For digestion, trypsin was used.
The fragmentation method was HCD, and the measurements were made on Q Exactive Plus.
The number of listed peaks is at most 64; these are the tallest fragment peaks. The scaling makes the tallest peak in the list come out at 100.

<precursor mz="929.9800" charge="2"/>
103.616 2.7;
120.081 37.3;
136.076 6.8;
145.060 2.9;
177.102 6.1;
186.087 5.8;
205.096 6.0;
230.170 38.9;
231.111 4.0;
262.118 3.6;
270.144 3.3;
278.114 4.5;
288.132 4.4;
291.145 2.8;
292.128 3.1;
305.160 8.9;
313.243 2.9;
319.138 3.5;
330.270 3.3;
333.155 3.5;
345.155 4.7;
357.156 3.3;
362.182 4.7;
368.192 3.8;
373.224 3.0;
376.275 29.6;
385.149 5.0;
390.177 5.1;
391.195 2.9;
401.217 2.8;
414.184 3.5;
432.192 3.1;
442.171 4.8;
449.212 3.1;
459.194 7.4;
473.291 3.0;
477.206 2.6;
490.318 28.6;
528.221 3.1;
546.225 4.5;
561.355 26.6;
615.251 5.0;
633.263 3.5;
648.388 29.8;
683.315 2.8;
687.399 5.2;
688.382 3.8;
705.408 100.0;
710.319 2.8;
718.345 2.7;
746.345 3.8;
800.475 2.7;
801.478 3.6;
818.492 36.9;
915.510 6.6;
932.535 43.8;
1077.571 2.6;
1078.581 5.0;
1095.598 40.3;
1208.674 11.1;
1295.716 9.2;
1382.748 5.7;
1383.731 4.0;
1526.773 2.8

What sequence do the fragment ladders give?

Precursor record: m/z 929.9800 | charge 2+ | neutral mass 1857.945 Da.

y ladder (C-terminus first), start = water + proton (19.018):
y1 376.275: +357.257 = K(+229.16)
y2 490.318: +114.043 = N
y3 561.355: +71.037 = A
y4 648.388: +87.033 = S
y5 705.408: +57.020 = G
y6 818.492: +113.084 = L/I
y7 932.535: +114.043 = N
y8 1095.598: +163.063 = Y
y9 1208.674: +113.076 = L/I
y10 1295.716: +87.042 = S
y11 1382.748: +87.032 = S
Subtract the last y ion from the whole peptide (MH+): 476.20 = an unassigned stretch

Series: b; read from: N-terminus; start: a proton (1.007):
b? 186.087: +185.080 = a gap that could be A + N, or G + Q
b? 333.155: +147.068 = F
b? 390.177: +57.022 = G
b? 477.206: +87.029 = S

These singly charged ions give only part of the sequence: <gap 185.080>FGSSSLYNLGSANK[+229.1629]. L = Leu or Ile.

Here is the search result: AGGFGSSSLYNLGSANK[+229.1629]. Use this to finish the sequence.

Gap 185.080 -> AGG (185.080)
Total: 1857.942 Da calculated, 1857.945 Da from the precursor.

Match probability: 0.99
Peak labels: {"y5": 705.408, "y7": 932.535, "y8": 1095.598, "tag ion": 230.170, "imm F": 120.081, "y6": 818.492, "y4": 648.388, "y1": 376.275, "y2": 490.318, "y3": 561.355, "y9": 1208.674, "y10": 1295.716, "a4": 305.160, "b6-H2O": 459.194, "imm Y": 136.076, "y7-NH3": 915.510, "int. GF-CO": 177.102, "int. GF": 205.096, "b3": 186.087, "y11": 1382.748, "y5-H2O": 687.399, "b5": 390.177, "y8-NH3": 1078.581, "a5": 362.182, "int. YN": 278.114, "b7-H2O": 546.225, "b9-H2O": 746.345, "y5-NH3": 688.382, "int. GGF": 262.118, "b4": 333.155, "int. GGFG": 319.138, "b8-H2O": 633.263, "int. FGS": 292.128, "a6": 449.212, "y2-NH3": 473.291, "int. GS": 145.060, "int. LYN": 391.195, "y6-H2O": 800.475, "b6": 477.206}